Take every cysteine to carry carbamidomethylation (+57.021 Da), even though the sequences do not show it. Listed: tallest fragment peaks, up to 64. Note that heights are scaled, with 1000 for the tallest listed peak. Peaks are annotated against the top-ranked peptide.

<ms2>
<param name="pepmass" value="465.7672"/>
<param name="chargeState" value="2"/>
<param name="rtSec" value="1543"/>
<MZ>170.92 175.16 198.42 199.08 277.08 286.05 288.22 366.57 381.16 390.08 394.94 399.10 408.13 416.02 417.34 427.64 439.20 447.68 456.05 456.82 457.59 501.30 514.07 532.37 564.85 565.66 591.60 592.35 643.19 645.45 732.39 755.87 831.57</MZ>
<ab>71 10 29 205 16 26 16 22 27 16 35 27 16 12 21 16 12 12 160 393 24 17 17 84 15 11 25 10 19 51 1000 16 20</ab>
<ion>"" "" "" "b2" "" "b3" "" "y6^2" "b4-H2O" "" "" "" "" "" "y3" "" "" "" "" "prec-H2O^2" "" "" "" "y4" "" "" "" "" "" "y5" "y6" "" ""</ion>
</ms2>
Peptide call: VVSLDEIR
Conf.: firm
Mods: none; Molecular formula: C40H71N11O14; Calculated monoisotopic mass: 929.5182 Da; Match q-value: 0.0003; From protein: site-specific DNA-methyltransferase (adenine-specific) (Amuc_1915, B2UNL2); Protein positions: 453-460; Protein's organism: Akkermansia muciniphila; Neutral mass: 929.520 Da; Stretches of unproven order: E6-R8

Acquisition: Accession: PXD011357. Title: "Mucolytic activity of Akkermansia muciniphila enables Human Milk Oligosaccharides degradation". Source organism: Akkermansia muciniphila ATCC BAA-835. Experimental condition: strain: Muc T (ATCC BAA-835); material: cells; genotype: wild type; medium: basal medium with 0.5% purified mucin; time: 15 h. Peptides were produced with trypsin as the protease. Instrument: LTQ Orbitrap, CID. Fragments were measured at unit resolution, so match them within 0.5 m/z.